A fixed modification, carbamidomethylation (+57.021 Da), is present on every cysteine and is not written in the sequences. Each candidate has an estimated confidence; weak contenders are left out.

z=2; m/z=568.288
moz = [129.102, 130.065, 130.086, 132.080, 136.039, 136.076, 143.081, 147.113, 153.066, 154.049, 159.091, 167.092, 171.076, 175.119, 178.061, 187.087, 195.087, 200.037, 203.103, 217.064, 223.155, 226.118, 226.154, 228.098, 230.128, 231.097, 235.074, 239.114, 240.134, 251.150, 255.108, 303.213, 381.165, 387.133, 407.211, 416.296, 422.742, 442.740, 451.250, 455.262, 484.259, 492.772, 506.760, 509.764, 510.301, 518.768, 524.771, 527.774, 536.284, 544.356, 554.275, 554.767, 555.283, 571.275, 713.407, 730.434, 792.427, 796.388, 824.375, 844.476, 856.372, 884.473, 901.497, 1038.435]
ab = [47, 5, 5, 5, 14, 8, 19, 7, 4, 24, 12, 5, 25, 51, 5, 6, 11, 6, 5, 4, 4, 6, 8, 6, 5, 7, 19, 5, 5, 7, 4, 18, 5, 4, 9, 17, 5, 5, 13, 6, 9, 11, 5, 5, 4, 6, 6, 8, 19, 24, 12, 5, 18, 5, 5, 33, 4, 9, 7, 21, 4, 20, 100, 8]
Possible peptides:
1. SM(ox)GNWQIKR	confident, 99%
Chemical formula: C48H78N16O14S | Cleavages seen: 8 of 8 | Protein: Prelamin-A/C (LMNA, P02545) | Taxon: Homo sapiens | Precursor neutral mass: 1134.561 Da | Order not fixed by the main ion series: none
Fragment assignments:
175.12 → y1
303.21 → y2
416.30 → y3
544.36 → y4
730.43 → y5
844.48 → y6
422.74 → y6++
901.50 → y7
451.25 → y7++
524.77 → y8++
235.07 → b2
713.41 → y5-NH3
884.47 → y7-NH3
442.74 → y7-NH3++
492.77 → y8-CH4SO++
171.08 → b2-CH4SO
217.06 → b2-H2O
228.10 → b3-CH4SO
536.28 → prec-CH4SO++
159.09 → immonium W

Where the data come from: Sampled organism(s): Homo sapiens. Sample conditions: clinical group: histologically normal; time: fetal; material: testis; extract: basic reversed-phase peptide fractionation; method: basic reversed-phase fractionation, LTQ Orbitrap Elite; fraction: 25. Peptide fragmentation: HCD.